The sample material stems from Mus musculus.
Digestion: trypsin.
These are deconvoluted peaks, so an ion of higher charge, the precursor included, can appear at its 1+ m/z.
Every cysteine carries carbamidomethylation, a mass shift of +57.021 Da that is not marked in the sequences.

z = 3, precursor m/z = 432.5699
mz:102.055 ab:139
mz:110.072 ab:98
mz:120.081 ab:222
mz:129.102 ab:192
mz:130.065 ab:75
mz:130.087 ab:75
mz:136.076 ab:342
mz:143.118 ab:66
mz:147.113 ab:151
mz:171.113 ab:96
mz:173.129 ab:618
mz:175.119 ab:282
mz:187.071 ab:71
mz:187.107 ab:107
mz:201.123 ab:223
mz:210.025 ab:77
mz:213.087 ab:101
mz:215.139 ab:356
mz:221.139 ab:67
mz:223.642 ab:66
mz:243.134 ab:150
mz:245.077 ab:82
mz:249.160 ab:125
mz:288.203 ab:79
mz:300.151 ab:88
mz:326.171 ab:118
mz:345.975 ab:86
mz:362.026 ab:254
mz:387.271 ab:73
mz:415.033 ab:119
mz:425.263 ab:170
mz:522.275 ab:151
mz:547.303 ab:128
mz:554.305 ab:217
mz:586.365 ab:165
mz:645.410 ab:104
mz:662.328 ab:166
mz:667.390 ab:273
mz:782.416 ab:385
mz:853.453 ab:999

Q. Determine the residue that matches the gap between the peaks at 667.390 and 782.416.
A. The gap equals 115.026 and corresponds to aspartate (D), which has a residue mass of 115.027.

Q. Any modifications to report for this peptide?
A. None to report.

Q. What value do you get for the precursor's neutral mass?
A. The m/z less the proton mass (1.00728), all multiplied by 3, is 1294.688 Da.

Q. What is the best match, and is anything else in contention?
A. LETVADIEHLR
Match confidence: 0.99

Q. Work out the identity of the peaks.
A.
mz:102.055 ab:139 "immonium E"
mz:110.072 ab:98 "immonium H"
mz:120.081 ab:222 "unassigned"
mz:129.102 ab:192 "unassigned"
mz:130.065 ab:75 "unassigned"
mz:130.087 ab:75 "unassigned"
mz:136.076 ab:342 "unassigned"
mz:143.118 ab:66 "internal VA-28"
mz:147.113 ab:151 "unassigned"
mz:171.113 ab:96 "internal VA"
mz:173.129 ab:618 "internal TV-28"
mz:175.119 ab:282 "y1"
mz:187.071 ab:71 "internal AD"
mz:187.107 ab:107 "unassigned"
mz:201.123 ab:223 "internal TV"
mz:210.025 ab:77 "unassigned"
mz:213.087 ab:101 "unassigned"
mz:215.139 ab:356 "a2"
mz:221.139 ab:67 "unassigned"
mz:223.642 ab:66 "unassigned"
mz:243.134 ab:150 "b2"
mz:245.077 ab:82 "unassigned"
mz:249.160 ab:125 "unassigned"
mz:288.203 ab:79 "y2"
mz:300.151 ab:88 "unassigned"
mz:326.171 ab:118 "b3-18"
mz:345.975 ab:86 "unassigned"
mz:362.026 ab:254 "unassigned"
mz:387.271 ab:73 "unassigned"
mz:415.033 ab:119 "unassigned"
mz:425.263 ab:170 "y3"
mz:522.275 ab:151 "unassigned"
mz:547.303 ab:128 "unassigned"
mz:554.305 ab:217 "y4"
mz:586.365 ab:165 "unassigned"
mz:645.410 ab:104 "unassigned"
mz:662.328 ab:166 "unassigned"
mz:667.390 ab:273 "y5"
mz:782.416 ab:385 "y6"
mz:853.453 ab:999 "y7"

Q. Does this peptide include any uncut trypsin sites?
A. No, none.